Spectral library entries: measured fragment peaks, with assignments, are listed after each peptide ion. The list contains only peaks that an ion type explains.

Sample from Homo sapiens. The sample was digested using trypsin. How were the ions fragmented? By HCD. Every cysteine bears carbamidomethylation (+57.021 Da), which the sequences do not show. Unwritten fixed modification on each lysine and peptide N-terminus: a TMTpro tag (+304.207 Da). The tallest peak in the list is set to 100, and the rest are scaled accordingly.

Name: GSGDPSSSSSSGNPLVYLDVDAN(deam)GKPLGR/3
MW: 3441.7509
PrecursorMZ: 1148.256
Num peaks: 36
136.0759 12 imm. Y
175.1189 23 y1
183.1493 14 int. PL-CO
211.1445 17 int. PL
232.1409 7 y2
305.2155 20 intact tag
310.2125 8 int. PLV
362.2377 9 b1
442.2769 25 y4
466.3051 64 y6^2+
490.3332 8 int. GK
523.8171 7 y7^2+
559.3347 21 y8^2+
621.3173 100 b4
666.3857 9 y10^2+
805.4050 16 b6
861.9683 7 y13^2+
874.4243 7 b7-H2O
892.4337 13 b7
911.5015 6 y14^2+
931.6014 79 y6
979.4674 11 b8
1007.5753 7 y16-H2O^2+
1016.5671 10 y16^2+
1046.6213 15 y7
1048.4799 7 b9-H2O
1066.5056 8 b9
1117.6638 20 y8
1153.5260 7 b10
1232.6942 12 y9
1331.7611 16 y10
1411.6165 29 b13
1446.7864 15 y11
1559.8740 8 y12
1722.9448 21 y13
1821.9874 8 y14
Reliability: 99%

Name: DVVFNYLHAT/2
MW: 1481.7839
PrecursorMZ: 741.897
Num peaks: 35
110.0709 100 imm. H
120.0807 17 imm. F
136.0754 40 imm. Y
173.0920 1 y2-H2O
181.1081 9 int. HA-CO
209.1030 25 int. HA
223.1550 2 int. LH-CO
234.1235 3 int. FN-CO
250.1183 2 int. NY-CO
251.1501 6 int. LH
262.1183 11 int. FN
278.1133 1 int. NY
305.2150 3 intact tag
310.1507 5 y3-H2O
322.1874 2 int. LHA
328.1612 15 y3
361.1867 1 int. VFN
414.2131 2 int. YLH
420.2420 15 b1
425.1817 1 int. FNY
441.2448 1 y4
491.3158 4 a2
519.3100 21 b2
590.3839 4 a3
618.3782 51 b3
646.8501 1 b8^2+
737.4515 3 a4
765.4463 29 b4
851.4948 5 a5
879.4889 62 b5
1014.5574 12 a6
1042.5518 33 b6
1127.6415 3 a7
1138.6029 2 b7-NH3
1155.6357 13 b7
Reliability: 99%

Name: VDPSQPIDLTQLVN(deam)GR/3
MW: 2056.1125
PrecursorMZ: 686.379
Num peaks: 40
158.0921 5 y1-NH3
167.0812 10 int. PS-H2O
175.1187 9 y1
183.1486 32 int. PI-CO
185.0918 2 int. PS
201.1230 3 int. ID-CO
211.1438 7 int. PI
215.1134 3 y2-NH3
229.1180 3 int. ID
230.1131 4 int. TQ
232.1394 71 y2
295.1402 3 int. PSQ-H2O
305.2155 4 intact tag
313.1505 3 int. PSQ
326.1705 30 int. PID
329.1576 2 y3-H2O
330.1400 6 y3-NH3
343.1966 11 int. LTQ
347.1669 30 y3
376.2889 6 a1
404.2839 24 b1
439.2549 3 int. PIDL
446.2353 12 y4
519.3093 100 b2
559.3190 10 y5
616.3640 5 b3
668.3620 3 int. PIDLTQ
670.3501 3 y6-NH3
675.4001 4 a4
703.3948 19 b4
788.4245 19 y7
803.4584 10 a5
813.4434 8 b5-H2O
831.4534 42 b5
901.5086 15 y8
998.5246 2 y9-H2O
999.5149 3 y9-NH3
1016.5344 30 y9
1129.6189 7 y10
1226.6716 20 y11
Reliability: 99%

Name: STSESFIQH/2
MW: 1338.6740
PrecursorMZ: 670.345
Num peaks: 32
110.0713 58 imm. H
120.0808 50 imm. F
156.0766 100 y1
207.1132 1 int. SF-CO
235.1077 2 int. SF
242.1494 1 int. IQ
266.1248 18 y2-H2O
267.1086 36 y2-NH3
284.1356 7 y2
305.2165 5 intact tag
364.2534 2 a1
392.2479 10 b1
397.2177 2 y3
465.3026 2 a2
475.2845 2 b2-H2O
493.2956 8 b2
562.3173 5 b3-H2O
580.3292 7 b3
631.3196 2 y5
681.3743 5 a4
691.3588 2 b4-H2O
709.3692 30 b4
768.4059 7 a5
778.3900 30 b5-H2O
796.4008 65 b5
915.4753 27 a6
925.4578 23 b6-H2O
943.4692 54 b6
1028.5602 6 a7
1038.5416 1 b7-H2O
1056.5559 13 b7
1184.6017 4 b8
Reliability: 99%